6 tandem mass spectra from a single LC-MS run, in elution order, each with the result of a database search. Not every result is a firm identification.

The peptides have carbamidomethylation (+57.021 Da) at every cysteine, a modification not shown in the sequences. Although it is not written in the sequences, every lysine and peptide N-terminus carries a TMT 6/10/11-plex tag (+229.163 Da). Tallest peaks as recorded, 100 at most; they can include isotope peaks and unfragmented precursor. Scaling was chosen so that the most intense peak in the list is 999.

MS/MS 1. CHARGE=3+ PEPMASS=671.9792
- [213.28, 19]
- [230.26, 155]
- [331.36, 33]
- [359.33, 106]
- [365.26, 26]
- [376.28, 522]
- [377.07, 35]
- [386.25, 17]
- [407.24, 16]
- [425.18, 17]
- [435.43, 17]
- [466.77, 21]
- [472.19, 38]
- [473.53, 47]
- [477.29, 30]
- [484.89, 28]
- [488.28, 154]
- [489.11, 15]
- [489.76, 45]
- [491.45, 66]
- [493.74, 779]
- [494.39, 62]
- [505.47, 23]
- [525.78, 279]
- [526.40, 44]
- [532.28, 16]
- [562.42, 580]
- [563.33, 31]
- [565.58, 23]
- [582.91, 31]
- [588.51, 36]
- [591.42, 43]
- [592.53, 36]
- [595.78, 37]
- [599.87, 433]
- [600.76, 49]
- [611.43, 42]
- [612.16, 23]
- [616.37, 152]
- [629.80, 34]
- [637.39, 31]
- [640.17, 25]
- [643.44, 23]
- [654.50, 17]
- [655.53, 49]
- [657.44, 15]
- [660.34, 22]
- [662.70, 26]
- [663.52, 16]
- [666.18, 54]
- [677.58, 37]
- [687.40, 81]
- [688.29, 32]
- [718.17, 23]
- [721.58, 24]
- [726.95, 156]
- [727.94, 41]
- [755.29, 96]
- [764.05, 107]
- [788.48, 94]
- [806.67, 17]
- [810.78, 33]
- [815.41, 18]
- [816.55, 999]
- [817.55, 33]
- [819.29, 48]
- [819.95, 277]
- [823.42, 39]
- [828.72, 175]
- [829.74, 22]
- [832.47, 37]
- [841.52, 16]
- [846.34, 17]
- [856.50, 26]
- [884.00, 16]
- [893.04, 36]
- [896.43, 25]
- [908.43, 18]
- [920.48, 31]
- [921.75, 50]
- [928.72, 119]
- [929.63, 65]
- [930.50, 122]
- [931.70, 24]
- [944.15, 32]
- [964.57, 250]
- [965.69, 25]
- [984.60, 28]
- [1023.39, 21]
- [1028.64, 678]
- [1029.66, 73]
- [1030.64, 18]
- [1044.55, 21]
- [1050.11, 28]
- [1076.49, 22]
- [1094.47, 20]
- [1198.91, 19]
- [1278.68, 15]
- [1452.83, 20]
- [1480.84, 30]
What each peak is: 376.28 -> y1 +K, 491.45 -> y2 +D, 562.42 -> y3 +A, 677.58 -> y4 +D, 493.74 -> y7++ +GTE[+21.9819], 599.87 -> y9++ +PD, 764.05 -> y12++ +QAE, 359.33 -> b1 +E, 488.28 -> b2 +E, 616.37 -> b3 +Q, 687.40 -> b4 +A, 816.55 -> b5 +E, 1028.64 -> b7 +PD, 726.95 -> b11++, 331.36 -> a1, 588.51 -> a3, 788.48 -> a5, 755.29 -> y12-H2O++ or y12-NH3++, 828.72 -> y13++ or y5, 489.11 -> b2 isotope, 563.33 -> y3 isotope, 688.29 -> b4 isotope, 817.55 -> b5 isotope, 1029.66 -> b7 isotope
Likeliest peptide: EEQAEPDGTEDADK and a sodium ion in place of a proton (+21.982 Da), position not fixed by the fragments (90%)

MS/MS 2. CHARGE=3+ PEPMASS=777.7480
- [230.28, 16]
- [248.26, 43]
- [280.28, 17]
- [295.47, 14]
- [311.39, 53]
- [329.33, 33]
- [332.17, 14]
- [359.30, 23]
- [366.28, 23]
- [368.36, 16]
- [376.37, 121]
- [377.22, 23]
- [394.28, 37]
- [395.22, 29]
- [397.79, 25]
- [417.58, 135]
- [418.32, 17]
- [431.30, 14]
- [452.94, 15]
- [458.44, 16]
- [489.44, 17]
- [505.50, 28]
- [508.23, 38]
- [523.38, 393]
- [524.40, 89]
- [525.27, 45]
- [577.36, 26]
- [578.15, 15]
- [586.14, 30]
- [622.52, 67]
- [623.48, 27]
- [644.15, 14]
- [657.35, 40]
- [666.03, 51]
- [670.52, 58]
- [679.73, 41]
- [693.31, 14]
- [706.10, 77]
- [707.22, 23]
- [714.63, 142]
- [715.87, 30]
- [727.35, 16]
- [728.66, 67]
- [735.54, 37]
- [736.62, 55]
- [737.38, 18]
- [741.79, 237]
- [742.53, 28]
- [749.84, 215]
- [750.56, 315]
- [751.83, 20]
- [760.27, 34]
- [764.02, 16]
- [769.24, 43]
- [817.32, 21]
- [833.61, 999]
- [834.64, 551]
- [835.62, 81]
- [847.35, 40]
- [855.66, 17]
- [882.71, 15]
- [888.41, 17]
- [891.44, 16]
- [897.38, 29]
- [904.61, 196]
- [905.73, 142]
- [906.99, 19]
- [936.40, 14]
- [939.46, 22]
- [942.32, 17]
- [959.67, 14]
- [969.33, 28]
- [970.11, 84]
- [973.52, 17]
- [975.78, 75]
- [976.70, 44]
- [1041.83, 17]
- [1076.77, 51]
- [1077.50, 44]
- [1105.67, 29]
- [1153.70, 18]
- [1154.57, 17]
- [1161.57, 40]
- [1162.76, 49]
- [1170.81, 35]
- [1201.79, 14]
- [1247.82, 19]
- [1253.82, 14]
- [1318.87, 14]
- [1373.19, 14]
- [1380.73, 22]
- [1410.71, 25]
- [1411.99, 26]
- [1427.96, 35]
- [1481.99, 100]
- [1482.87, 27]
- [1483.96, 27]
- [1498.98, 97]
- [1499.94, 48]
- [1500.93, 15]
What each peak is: no ion series assigned
Likeliest peptide: M[+15.9949]IGDILSAQ[+0.9840]LPHMQPYIR via the M+2 peak (25%) or EVRQYFSFPMFFFK (20%) or M[+15.9949]IGDILSAQLPHMQPYIR via the M+3 peak (15%)

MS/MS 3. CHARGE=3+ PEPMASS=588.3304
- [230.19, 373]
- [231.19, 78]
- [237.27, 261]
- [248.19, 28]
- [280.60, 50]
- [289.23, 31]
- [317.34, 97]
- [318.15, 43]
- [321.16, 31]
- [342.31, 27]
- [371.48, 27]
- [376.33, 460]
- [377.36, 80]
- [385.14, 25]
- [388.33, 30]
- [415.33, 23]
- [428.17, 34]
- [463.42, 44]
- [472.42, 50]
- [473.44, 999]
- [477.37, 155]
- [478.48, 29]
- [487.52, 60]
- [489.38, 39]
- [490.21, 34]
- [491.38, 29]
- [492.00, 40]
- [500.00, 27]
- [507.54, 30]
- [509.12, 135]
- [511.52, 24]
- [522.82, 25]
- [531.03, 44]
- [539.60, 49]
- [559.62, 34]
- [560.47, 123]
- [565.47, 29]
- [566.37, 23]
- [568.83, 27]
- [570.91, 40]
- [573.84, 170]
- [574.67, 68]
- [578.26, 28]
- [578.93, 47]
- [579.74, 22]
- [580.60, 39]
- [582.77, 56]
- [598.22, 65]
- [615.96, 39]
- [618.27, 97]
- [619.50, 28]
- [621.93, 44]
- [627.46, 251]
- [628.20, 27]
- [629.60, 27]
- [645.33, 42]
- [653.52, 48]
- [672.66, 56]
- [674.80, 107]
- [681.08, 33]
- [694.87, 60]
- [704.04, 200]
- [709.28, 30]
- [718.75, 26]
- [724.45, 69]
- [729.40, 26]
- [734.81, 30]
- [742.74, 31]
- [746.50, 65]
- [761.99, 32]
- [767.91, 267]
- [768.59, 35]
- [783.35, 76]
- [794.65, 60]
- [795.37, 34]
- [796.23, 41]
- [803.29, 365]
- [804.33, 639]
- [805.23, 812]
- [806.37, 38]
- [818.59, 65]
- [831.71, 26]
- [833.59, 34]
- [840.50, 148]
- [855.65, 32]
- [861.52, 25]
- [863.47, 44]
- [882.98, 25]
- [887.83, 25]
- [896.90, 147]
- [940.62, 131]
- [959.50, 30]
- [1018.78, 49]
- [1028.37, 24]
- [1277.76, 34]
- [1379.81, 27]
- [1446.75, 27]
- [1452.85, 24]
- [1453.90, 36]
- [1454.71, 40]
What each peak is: 376.33 -> y1 +K, 477.37 -> y2 +T, 509.12 -> y6++, 674.80 -> y9++ +AMQ, 1446.75 -> y10 +V, 317.34 -> b1 +S, 618.27 -> b4 +VAM, 746.50 -> b5 +Q, 289.23 -> a1, 388.33 -> a2, 377.36 -> y1 isotope, 478.48 -> y2 isotope
Likeliest peptide: SVAMQYLELTK, carrying a sodium ion in place of a proton (+21.982 Da) at an undetermined site (85%)

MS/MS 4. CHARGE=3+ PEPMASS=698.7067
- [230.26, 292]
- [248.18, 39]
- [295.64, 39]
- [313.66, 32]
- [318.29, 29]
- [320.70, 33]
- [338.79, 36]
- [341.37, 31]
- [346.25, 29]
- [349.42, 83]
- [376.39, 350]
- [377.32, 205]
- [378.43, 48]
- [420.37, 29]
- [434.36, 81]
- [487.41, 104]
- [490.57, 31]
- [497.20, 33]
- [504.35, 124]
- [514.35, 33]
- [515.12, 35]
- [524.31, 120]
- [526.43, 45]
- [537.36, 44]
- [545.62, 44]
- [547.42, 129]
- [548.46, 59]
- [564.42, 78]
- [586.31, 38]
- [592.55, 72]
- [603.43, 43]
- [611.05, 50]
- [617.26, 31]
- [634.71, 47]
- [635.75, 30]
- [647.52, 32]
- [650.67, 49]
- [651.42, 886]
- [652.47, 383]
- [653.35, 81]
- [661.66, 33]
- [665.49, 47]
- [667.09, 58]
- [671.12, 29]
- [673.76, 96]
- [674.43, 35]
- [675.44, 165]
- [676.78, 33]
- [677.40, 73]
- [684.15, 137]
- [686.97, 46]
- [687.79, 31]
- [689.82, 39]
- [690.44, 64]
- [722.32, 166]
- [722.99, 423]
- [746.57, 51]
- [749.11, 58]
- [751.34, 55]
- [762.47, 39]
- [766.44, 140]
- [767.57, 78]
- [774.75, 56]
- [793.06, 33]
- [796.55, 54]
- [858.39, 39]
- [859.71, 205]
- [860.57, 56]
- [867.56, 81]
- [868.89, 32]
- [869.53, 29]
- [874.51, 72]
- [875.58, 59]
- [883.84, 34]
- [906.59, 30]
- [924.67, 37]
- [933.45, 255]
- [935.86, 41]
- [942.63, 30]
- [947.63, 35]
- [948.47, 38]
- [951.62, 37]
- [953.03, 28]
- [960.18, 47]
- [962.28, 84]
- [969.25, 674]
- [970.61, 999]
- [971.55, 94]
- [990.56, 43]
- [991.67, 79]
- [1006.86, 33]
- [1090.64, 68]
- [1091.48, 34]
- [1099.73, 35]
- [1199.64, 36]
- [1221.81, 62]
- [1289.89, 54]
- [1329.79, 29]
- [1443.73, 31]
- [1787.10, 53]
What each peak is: no ion series assigned
Likeliest peptide: no peptide assigned

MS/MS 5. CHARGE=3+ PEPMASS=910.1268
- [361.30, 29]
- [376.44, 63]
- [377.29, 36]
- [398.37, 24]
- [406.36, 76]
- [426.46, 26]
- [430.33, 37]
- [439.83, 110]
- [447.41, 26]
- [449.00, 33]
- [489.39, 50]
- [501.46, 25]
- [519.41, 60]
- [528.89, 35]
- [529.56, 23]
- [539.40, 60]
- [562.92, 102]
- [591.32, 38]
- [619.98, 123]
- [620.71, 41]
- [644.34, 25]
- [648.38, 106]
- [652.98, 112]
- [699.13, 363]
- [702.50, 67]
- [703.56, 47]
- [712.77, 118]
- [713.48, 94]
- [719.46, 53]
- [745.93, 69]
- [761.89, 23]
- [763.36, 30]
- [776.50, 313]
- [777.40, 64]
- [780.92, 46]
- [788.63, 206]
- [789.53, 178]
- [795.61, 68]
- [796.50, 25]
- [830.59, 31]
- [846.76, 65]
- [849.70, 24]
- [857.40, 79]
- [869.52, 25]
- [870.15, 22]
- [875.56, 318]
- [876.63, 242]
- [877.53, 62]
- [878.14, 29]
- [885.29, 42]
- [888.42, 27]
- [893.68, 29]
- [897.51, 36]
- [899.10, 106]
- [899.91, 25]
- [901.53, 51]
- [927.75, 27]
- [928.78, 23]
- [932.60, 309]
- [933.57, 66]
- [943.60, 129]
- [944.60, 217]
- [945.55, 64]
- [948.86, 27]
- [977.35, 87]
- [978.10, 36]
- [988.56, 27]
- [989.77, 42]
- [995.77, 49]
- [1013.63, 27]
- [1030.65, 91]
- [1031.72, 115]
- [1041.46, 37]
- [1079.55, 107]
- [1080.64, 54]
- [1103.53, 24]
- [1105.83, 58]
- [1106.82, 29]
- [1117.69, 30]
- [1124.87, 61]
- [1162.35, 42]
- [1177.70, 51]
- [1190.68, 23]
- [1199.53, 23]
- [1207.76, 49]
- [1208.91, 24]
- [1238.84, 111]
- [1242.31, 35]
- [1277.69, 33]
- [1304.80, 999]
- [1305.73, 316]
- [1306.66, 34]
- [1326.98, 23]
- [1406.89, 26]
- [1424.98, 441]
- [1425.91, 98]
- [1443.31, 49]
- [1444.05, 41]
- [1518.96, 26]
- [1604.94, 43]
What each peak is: 406.36 -> y3 +CAR, 519.41 -> y4 +I, 648.38 -> y5 +E, 719.46 -> y6 +A, 776.50 -> y7 +G, 875.56 -> y8 +V, 932.60 -> y9 +G, 1079.55 -> y10 +F, 1207.76 -> y11 +Q, 1304.80 -> y12 +P, 652.98 -> y12++, 1604.94 -> y15 +GGW, 795.61 -> b5, 398.37 -> b5++, 995.77 -> b7 +TV, 1124.87 -> b8 +E, 562.92 -> b8++, 1238.84 -> b10 +GG, 619.98 -> b10++, 1424.98 -> b11 +W, 712.77 -> b11++, 899.10 -> b14++ +PQF, 927.75 -> b15++ +G, 977.35 -> b16++ +V, 1105.83 -> b19++ +GAE, 1162.35 -> b20++ +I, 1242.31 -> b21++ +C, 439.83 -> b6-H2O++, 1406.89 -> b11-H2O, 777.40 -> y7 isotope, 796.50 -> b5 isotope, 933.57 -> y9 isotope, 1080.64 -> y10 isotope, 1208.91 -> y11 isotope, 1305.73 -> y12 isotope, 1425.91 -> b11 isotope
Likeliest peptide: TN[+0.9840]HLVTVEGGWPQFGVGAEICAR (90%)

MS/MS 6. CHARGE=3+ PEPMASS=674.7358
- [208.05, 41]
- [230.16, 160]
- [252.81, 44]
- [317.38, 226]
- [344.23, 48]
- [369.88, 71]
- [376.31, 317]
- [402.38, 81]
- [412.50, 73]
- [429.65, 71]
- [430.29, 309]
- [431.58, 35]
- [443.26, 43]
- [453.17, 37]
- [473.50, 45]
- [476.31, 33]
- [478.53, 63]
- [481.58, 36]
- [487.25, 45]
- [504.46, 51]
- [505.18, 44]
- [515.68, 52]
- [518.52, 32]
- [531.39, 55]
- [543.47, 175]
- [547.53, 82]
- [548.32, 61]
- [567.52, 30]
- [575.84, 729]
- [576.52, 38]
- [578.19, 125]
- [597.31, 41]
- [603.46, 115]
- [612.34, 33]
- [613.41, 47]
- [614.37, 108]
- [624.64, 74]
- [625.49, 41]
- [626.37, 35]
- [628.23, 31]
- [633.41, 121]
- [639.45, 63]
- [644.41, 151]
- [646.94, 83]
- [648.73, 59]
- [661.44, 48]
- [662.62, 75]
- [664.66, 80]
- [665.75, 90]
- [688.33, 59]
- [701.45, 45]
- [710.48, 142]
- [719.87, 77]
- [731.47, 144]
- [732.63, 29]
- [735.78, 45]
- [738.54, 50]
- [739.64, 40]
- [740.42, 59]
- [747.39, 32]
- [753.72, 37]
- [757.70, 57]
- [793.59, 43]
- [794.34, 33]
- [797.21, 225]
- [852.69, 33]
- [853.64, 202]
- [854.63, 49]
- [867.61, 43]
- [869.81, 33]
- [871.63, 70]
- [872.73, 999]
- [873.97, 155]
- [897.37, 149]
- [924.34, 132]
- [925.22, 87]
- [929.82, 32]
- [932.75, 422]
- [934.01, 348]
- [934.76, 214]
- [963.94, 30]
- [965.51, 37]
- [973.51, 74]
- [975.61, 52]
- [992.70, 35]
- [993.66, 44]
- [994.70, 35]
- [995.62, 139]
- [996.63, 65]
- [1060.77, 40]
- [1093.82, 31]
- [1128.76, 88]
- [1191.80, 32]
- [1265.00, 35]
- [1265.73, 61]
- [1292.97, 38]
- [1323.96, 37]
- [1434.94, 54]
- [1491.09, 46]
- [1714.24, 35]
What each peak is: no ion series assigned
Likeliest peptide: not identified

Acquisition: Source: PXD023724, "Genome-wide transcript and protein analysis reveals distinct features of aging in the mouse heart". The sample material stems from Mus musculus. Experimental condition: strain: Diversity Outbred; material: heart; mixed in run: 10 mice of ages 6, 12 and 18 months, both sexes. The protease used was trypsin. Instrument and fragmentation method: Orbitrap Fusion, CID. Low-resolution MS/MS; allow 0.5 m/z on fragment masses.